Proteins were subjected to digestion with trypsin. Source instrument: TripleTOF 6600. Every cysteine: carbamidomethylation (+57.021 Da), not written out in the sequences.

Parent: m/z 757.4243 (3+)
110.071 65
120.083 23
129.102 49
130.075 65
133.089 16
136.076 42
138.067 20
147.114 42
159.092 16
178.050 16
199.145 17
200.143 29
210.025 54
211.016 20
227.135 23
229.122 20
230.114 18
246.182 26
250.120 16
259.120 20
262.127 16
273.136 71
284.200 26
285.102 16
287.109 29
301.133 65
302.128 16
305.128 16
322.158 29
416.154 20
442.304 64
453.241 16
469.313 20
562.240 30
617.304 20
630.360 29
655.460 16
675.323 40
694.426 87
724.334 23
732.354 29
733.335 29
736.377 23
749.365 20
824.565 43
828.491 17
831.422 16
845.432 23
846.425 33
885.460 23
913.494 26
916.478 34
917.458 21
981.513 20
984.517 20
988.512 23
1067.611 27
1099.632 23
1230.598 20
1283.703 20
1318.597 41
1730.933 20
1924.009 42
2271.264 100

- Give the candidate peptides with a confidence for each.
  1) HYFNIGIAADTDKGLLVPVVK - confident, 99%

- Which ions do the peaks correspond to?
    147.114 y_1
  246.182 y_2
  442.304 y_4
  824.565 y_8
  301.133 b_2
  562.240 b_4
  675.323 b_5
  732.354 b_6
  845.432 b_7
  916.478 b_8
  1318.597 b_12
  129.102 y_1-H2O
  273.136 a_2
  284.200 int IGI
  110.071 Imm-H
  120.083 Imm-F
  136.076 Imm-Y

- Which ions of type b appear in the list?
  b2, b4, b5, b6, b7, b8 and b12.